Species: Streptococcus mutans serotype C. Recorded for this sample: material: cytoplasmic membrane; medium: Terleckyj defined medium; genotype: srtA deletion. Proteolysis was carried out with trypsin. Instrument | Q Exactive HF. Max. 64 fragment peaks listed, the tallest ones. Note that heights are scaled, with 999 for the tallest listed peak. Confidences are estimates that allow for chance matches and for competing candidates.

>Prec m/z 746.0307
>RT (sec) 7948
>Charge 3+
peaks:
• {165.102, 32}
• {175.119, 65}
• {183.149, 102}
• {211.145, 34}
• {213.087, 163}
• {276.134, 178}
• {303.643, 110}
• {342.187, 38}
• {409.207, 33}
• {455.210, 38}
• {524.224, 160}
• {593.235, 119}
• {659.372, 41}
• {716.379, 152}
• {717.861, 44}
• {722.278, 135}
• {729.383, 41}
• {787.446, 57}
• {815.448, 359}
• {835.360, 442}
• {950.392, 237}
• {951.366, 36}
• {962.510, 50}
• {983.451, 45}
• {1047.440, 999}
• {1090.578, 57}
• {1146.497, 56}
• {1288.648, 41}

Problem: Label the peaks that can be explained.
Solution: 175.12: y1+ +R | 593.24: y4+ +EC[+57.0215]E | 722.28: y5+ +E | 835.36: y6+ +L | 950.39: y7+ +D | 1047.44: y8+ +P | 524.22: y8++ | 342.19: b3+ +MPI | 716.38: b7+ | 815.45: b8+ +V | 962.51: b9+ +F | 1090.58: b10+ +Q | 183.15: internal PI-CO | 211.15: internal PI | 213.09: internal PD | 276.13: internal FQ | 455.21: internal PDLE

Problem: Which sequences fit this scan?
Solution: MPILGFGVFQVPDLEEC[+57.0215]ER
Confidence in the match: high

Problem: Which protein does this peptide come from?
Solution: Aldo/keto reductase (IGS65_004615, A0AAX1K4W7), residues 1 to 19.

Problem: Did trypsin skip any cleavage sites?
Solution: Zero missed sites.

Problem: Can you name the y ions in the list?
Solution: y1, y4, y5, y6, y7 and y8.

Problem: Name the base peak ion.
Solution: m/z 1047.440 is due to y8+, that is, the last 8 residues (PDLEECER), charge 1+.